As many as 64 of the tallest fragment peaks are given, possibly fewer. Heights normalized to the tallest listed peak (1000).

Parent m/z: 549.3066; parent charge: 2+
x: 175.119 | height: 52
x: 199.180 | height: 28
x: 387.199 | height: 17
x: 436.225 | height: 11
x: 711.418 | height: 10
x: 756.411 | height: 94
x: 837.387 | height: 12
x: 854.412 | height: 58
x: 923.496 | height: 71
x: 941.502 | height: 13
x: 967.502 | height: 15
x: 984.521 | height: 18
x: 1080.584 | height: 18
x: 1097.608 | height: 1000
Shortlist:
- IIDNVRPDR	very high
Formula: C46H80N16O15 | Calculated mass: 1096.5989 Da | Precursor mass error: -0.2 ppm | Bond coverage: 5 of 8 | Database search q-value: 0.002 | Neutral mass: 1096.599 Da | Stretches of unproven order: N4-R6, P7-D8
Assignments:
- 1097.61: parent+
- 756.41: y(6)+
- 923.50: b(8)+
- 854.41: y(7)-NH3+
- 175.12: y(1)+
- 199.18: a(2)+
- 984.52: y(8)+
- 387.20: y(3)+
- 967.50: y(8)-NH3+
- 436.23: y(7)++
- 711.42: b(6)+

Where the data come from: Species listed for the study: Spodoptera frugiperda and Trichoplusia ni. Recorded for this sample: strain: High Five; material: cells; extract: tryptic peptides, high pH reversed-phase prefractionated; method: MaxQuant Andromeda peak list, HCD FTMS. Protease for the digest: trypsin. Peaks come from MaxQuant's processed lists, in which most multiply charged fragments are given as 1+.